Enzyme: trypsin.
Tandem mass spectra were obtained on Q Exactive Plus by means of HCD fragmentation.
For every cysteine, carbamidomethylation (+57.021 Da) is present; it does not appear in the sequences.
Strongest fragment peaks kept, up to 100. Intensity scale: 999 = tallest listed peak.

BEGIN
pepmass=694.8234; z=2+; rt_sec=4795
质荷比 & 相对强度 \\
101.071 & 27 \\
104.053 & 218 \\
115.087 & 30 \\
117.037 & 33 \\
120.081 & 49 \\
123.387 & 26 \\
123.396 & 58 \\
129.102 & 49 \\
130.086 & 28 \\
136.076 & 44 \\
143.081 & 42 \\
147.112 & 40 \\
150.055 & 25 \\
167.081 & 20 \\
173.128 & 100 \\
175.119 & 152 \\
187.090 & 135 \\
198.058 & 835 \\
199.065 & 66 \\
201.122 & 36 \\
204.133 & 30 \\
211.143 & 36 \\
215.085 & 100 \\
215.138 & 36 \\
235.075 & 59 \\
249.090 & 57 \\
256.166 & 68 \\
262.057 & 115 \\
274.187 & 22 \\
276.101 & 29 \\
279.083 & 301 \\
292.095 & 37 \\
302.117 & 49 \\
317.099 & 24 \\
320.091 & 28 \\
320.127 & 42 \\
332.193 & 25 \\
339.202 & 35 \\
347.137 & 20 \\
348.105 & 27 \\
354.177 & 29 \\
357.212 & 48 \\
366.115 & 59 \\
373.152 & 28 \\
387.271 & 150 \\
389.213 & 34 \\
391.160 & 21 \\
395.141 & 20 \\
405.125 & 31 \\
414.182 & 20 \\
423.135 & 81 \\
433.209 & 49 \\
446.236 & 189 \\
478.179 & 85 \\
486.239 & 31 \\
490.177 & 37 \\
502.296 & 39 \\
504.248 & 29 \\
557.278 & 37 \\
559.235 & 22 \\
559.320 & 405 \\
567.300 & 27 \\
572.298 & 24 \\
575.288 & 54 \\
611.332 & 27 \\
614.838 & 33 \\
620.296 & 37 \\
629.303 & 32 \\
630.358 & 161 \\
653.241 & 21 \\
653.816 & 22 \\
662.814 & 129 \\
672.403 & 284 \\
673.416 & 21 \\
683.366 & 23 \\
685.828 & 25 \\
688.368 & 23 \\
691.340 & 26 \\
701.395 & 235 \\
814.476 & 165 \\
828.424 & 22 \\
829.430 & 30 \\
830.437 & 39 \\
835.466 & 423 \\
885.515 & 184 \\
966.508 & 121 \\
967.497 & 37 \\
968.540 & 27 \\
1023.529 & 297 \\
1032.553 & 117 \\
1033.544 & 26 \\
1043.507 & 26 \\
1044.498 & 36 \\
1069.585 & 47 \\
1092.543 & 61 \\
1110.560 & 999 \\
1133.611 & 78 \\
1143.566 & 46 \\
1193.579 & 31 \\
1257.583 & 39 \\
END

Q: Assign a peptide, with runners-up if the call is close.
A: MM(ox)SGMYLGDLVR (95%)

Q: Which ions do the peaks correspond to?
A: 175.119 [y1] | 274.187 [y2] | 387.271 [y3] | 502.296 [y4] | 559.320 [y5] | 672.403 [y6] | 835.466 [y7] | 966.508 [y8] | 1023.529 [y9] | 1110.560 [y10] | 629.303 [y11++] | 279.083 [b2] | 366.115 [b3] | 423.135 [b4] | 1092.543 [y10-H2O] | 620.296 [y11-H2O++] | 215.085 [b2-CH4SO] | 302.117 [b3-CH4SO] | 348.105 [b3-H2O] | 405.125 [b4-H2O] | 490.177 [b5-CH4SO] | 653.241 [b6-CH4SO] | 395.141 [a4] | 235.075 [int. M(ox)S] | 276.101 [int. SGM] | 292.095 [int. M(ox)SG] | 104.053 [immonium M] | 136.076 [immonium Y]

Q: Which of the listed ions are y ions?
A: y1, y2, y3, y4, y5, y6, y7, y8, y9, y10 and y11.

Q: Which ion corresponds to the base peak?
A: m/z 1110.560 represents y10, namely the last 10 residues (SGMYLGDLVR), charge 1+.